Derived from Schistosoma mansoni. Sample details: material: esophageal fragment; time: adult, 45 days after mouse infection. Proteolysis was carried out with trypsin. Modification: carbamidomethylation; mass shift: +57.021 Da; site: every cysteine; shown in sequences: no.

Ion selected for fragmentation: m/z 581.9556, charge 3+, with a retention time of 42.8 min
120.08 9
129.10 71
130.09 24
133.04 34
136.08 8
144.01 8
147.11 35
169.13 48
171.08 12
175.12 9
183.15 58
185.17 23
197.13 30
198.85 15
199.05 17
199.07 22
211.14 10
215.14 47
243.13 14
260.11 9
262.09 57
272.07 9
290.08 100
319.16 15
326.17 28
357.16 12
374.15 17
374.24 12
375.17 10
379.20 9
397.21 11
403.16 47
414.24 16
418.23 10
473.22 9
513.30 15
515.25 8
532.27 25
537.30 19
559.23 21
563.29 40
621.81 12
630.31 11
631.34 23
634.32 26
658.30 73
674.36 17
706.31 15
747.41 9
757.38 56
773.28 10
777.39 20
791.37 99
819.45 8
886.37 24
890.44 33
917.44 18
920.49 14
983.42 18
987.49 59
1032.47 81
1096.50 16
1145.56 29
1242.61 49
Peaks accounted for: y1 +K (147.11); y3 +GD (319.16); y4 +V (418.23); y5 +N (532.27); y6 +V (631.34); y7 +C (791.37); y8 +V (890.44); y9 +P (987.49); b5 (559.23); b6 +V (658.30); b7 +V (757.38); y1-H2O (129.10); y1-NH3 (130.09); y5-NH3 (515.25); b10-NH3 (1096.50); a6 (630.31); internal-PVC (357.16); internal-CVN (374.15); internal-KGEV (414.24); internal-VCVN (473.22); imm. C(cam) (133.04)
Candidate: N(+0.98)EKGEVVPVCVNVGDK
ID confidence: probable
Modifications: deamidation on N1 | Error: -3.4 ppm | Matched intensity: 39% | Backbone bonds with an ion: 10 of 15 | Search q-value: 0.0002 | Source protein: 10 kDa heat shock protein, mitochondrial (G4VML2) | Protein's organism: Schistosoma mansoni | Measured neutral mass: 1742.845 Da | Order taken from the database: N1-E5, G14-D15